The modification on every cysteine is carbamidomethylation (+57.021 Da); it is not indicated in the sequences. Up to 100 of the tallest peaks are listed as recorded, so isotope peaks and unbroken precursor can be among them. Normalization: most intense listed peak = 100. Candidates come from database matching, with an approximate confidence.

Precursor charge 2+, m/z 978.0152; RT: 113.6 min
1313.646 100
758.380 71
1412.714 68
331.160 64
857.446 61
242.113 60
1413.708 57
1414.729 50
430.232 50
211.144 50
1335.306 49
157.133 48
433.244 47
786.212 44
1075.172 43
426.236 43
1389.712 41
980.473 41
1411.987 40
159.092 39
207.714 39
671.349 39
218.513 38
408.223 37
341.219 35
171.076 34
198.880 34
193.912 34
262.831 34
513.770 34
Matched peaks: a2 = 157.133, b5-18 = 426.236, y4 = 433.244, y6 = 671.349, y7 = 758.380, y8 = 857.446, y13 = 1313.646, y14 = 1412.714, y14 iso1 = 1413.708
Leading candidate: AISTAVVENGGVVSTHPLGF
Assignment confidence: highly likely
Modified residues: none; Calculated mass: 1954.0160 Da; Error: -0.1 ppm; Matched intensity: 38%; Cleavages seen: 6 of 19; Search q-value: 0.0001; Species: Sparus aurata; Measured neutral mass: 1954.016 Da

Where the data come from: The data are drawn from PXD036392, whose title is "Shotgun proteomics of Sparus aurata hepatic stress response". Sampled organism(s): Sparus aurata. Conditions of this sample: material: liver; trial: net handling; time: 45 days. The peptides come from proteins digested with trypsin. Acquired on Q Exactive.